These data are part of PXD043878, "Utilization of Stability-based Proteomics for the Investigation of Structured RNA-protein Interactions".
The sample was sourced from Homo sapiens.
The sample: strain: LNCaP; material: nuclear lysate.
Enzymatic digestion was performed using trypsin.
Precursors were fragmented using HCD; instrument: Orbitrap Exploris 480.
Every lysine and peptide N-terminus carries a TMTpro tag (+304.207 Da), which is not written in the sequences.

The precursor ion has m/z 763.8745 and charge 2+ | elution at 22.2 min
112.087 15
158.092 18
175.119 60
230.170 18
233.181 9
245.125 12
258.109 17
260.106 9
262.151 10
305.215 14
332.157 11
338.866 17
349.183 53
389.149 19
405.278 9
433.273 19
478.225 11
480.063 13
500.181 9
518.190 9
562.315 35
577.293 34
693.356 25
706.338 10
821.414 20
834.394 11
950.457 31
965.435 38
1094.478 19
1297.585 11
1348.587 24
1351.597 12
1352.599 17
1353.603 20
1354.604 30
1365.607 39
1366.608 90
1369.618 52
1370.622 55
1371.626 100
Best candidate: QEMQEVQ(deam)SSR - 0.99
Formula: C55[13C]7H104N16[15N]2O24S
Monoisotopic mass: 1525.7367 Da
Error: -1.5 ppm
Explained intensity: 49%
Taxon: Homo sapiens
Neutral mass: 1525.734 Da
Order not shown by the fragments: none
Peaks accounted for:
112.087 15 imm R-17
158.092 18 y1-17
175.119 60 y1
230.170 18 unknown
233.181 9 unknown
245.125 12 y2-17
258.109 17 QE internal
260.106 9 MQ internal
262.151 10 y2
305.215 14 intact tag
332.157 11 y3-17
338.866 17 unknown
349.183 53 y3
389.149 19 EMQ internal
405.278 9 a1
433.273 19 b1
478.225 11 y4
480.063 13 unknown
500.181 9 unknown
518.190 9 EMQE internal
562.315 35 b2
577.293 34 y5
693.356 25 b3
706.338 10 y6
821.414 20 b4
834.394 11 y7
950.457 31 b5
965.435 38 y8
1094.478 19 y9
1297.585 11 unknown
1348.587 24 unknown
1351.597 12 unknown
1352.599 17 unknown
1353.603 20 unknown
1354.604 30 unknown
1365.607 39 unknown
1366.608 90 unknown
1369.618 52 unknown
1370.622 55 unknown
1371.626 100 unknown